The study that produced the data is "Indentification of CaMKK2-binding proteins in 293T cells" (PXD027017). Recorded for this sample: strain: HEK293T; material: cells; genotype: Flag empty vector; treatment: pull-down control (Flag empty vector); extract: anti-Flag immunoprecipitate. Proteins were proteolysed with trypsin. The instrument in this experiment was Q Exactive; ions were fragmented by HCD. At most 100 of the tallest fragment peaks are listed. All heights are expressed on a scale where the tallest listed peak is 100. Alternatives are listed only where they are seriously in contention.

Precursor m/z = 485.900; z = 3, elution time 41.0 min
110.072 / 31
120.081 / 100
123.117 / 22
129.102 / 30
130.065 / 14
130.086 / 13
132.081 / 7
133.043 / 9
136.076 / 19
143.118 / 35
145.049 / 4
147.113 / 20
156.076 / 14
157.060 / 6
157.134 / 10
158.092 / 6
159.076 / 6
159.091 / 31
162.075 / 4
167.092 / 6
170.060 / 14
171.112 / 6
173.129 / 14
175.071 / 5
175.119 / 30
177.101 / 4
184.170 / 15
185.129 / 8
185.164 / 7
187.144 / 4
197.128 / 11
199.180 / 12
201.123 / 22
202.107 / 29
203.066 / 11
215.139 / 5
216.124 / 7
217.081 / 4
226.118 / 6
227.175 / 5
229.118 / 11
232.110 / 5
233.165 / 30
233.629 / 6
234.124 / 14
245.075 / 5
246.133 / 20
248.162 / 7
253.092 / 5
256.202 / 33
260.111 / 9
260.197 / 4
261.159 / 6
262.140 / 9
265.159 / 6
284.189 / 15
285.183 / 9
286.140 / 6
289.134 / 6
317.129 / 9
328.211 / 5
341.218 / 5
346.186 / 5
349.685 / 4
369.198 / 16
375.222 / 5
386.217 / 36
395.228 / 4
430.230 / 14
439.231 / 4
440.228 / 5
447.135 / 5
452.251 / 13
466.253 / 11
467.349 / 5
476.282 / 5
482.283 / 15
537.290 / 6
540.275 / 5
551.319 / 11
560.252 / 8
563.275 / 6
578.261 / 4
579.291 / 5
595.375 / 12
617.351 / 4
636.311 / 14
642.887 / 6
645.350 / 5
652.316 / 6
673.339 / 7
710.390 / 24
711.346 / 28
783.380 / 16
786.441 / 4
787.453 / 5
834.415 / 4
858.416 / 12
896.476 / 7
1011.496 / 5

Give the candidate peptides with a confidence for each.
ISDEDWDIIH[Carbamidomethyl]R, 90%

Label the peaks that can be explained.
110.072 imm H; 158.092 y1-NH3; 159.091 imm W; 173.129 a2; 175.119 y1; 201.123 b2; 369.198 y2; 440.228 y6-NH3 2+; 482.283 y3; 595.375 y4; 710.390 y5; 896.476 y6; 1011.496 y7